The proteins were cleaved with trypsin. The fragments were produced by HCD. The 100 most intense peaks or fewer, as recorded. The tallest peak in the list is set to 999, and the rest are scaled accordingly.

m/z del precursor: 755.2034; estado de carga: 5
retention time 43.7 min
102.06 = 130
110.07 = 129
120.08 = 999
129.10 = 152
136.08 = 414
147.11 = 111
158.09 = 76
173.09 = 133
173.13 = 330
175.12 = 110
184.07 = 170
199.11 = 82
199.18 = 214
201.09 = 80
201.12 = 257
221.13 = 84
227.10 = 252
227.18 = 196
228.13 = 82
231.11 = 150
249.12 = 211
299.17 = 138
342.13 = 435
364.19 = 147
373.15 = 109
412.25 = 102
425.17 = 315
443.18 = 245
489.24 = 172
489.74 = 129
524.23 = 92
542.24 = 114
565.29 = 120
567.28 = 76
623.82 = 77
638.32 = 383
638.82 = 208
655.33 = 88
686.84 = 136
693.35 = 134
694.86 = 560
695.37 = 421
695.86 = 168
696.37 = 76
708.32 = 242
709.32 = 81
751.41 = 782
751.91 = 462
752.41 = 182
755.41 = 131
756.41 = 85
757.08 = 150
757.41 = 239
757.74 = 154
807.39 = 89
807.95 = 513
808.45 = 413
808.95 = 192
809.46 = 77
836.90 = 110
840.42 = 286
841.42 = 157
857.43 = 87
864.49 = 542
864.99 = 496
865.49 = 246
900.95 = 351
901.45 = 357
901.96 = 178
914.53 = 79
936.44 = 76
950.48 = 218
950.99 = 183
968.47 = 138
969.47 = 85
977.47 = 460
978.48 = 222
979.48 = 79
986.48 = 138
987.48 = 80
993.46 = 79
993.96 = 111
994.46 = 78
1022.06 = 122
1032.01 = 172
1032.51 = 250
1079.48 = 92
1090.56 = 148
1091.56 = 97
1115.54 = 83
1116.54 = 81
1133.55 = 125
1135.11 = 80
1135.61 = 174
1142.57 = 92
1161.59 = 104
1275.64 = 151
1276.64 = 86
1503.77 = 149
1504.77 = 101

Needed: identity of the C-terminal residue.
Arginine (R)

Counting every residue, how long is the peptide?
Number of residues: 33.

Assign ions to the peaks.
175.12 -> y1 +R | 565.29 -> y4 +GFW | 693.35 -> y5 +Q | 840.42 -> y6 +F | 977.47 -> y7 +H | 489.24 -> y7^2 | 1090.56 -> y8 +I | 364.19 -> y8^3 | 1161.59 -> y9 +A | 1275.64 -> y10 +N | 638.32 -> y10^2 | 694.86 -> y11^2 +L | 751.41 -> y12^2 +L | 807.95 -> y13^2 +L | 864.49 -> y14^2 +L | 1022.06 -> y17^2 +DTV | 1135.11 -> y19^2 +PE | 757.08 -> y19^3 | 201.09 -> b2 +EA | 857.43 -> b8 | 986.48 -> b9 +E | 1133.55 -> b10 +F | 567.28 -> b10^2 | 623.82 -> b11^2 +L | 1503.77 -> b14 +SGL | 158.09 -> y1-NH3 | 968.47 -> b9-H2O | 1115.54 -> b10-H2O | 686.84 -> b13-H2O^2 | 102.06 -> a1 | 173.09 -> a2 | 173.13 -> int. LS-CO | 199.11 -> int. PE-CO | 199.18 -> int. LL-CO | 201.12 -> int. LS | 227.10 -> int. PE | 227.18 -> int. LL | 228.13 -> int. LN | 299.17 -> int. LNA | 342.13 -> int. PED | 412.25 -> int. LLNA | 443.18 -> int. PEDT | 542.24 -> int. PEDTV | 655.33 -> int. PEDTVL | 110.07 -> immonium H | 120.08 -> immonium F | 489.74 -> y7^2 isotope | 638.82 -> y10^2 isotope | 695.37 -> y11^2 isotope | 695.86 -> y11^2 2nd isotope | 696.37 -> y11^2 3rd isotope | 751.91 -> y12^2 isotope | 752.41 -> y12^2 2nd isotope | 757.41 -> y19^3 isotope | 757.74 -> y19^3 2nd isotope | 808.45 -> y13^2 isotope | 808.95 -> y13^2 2nd isotope | 809.46 -> y13^2 3rd isotope | 841.42 -> y6 isotope | 864.99 -> y14^2 isotope | 865.49 -> y14^2 2nd isotope | 969.47 -> b9-H2O isotope | 978.48 -> y7 isotope | 979.48 -> y7 2nd isotope | 987.48 -> b9 isotope | 1091.56 -> y8 isotope | 1116.54 -> b10-H2O isotope | 1135.61 -> y19^2 isotope | 1276.64 -> y10 isotope | 1504.77 -> b14 isotope

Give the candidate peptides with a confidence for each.
1) EATEGKIQEFLSGLPEDTVLLLLNAIHFQGFWR 99%

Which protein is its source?
Alpha-2-antiplasmin (SERPINF2, P08697), residues 210 to 242.

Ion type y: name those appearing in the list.
y1, y4, y5, y6, y7, y8, y9, y10, y11, y12, y13, y14, y17 and y19.

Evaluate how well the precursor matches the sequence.
theoretical_mz=755.2007; error=+3.6 ppm.

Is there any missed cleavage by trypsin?
1 (after K6).